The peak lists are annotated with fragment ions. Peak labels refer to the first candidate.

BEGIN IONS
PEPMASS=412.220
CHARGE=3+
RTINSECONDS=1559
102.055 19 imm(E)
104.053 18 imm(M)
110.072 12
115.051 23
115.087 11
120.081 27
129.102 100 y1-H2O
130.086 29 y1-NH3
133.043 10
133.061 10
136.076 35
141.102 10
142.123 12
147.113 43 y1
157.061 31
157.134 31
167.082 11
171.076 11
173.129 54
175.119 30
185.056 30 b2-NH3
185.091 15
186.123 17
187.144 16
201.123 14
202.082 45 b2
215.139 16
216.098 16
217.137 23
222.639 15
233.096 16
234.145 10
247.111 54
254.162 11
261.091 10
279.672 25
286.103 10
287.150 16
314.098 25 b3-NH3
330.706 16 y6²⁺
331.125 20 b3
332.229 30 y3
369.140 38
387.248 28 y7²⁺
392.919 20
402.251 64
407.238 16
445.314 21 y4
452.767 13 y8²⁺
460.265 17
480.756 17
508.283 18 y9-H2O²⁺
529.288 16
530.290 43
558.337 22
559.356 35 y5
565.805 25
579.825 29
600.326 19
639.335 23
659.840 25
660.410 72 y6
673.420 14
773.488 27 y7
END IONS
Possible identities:
1. SNEMITNLGKK | 99%
Modified residues: none
Molecular formula: C51H91N15O18S
Calculated mass: 1233.6387 Da
Matched intensity: 37%
Precursor neutral mass: 1233.638 Da
Residues the ladder does not order: S1-N2, G9-K10

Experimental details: The analysed material came from Homo sapiens. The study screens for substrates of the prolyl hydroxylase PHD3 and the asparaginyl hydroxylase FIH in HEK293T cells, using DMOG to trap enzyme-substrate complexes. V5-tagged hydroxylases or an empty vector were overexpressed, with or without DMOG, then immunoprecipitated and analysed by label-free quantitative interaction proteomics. Experimental condition: strain: HEK293T; medium: DMEM with 10% fetal calf serum and 2 mM glutamine; method: Q Exactive, HCD, label-free. The enzyme used for digestion was trypsin. Fragmentation was done with HCD.